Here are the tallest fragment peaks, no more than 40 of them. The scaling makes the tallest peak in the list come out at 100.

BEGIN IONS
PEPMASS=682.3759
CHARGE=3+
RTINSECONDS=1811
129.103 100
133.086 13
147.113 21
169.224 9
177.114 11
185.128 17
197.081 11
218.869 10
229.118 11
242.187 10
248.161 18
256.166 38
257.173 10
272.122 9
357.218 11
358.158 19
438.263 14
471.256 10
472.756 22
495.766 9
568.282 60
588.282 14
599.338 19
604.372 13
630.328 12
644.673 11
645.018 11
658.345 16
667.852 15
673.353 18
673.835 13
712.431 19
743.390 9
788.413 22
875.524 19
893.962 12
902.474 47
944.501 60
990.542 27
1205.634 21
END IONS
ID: LKDLEIQSQDGTLDKLTK - 99%
Formula: C88H153N23O32
Calculated monoisotopic mass: 2044.1052 Da
Share of listed intensity explained: 48%
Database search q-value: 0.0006
Neutral mass: 2044.106 Da
Fragment matches:
* 147.113 = y1
* 248.161 = y2
* 604.372 = y5
* 875.524 = y8
* 438.263 = y8(2+)
* 990.542 = y9
* 1205.634 = y11
* 788.413 = y14(2+)
* 902.474 = y16(2+)
* 242.187 = b2
* 357.218 = b3
* 599.338 = b5
* 712.431 = b6
* 129.103 = y1-H2O
* 658.345 = y12-H2O(2+)
* 893.962 = y16-NH3(2+)

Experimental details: Proteins were cut into peptides with trypsin. The peptide ions were fragmented by HCD; the mass spectrometer was LTQ Orbitrap Elite.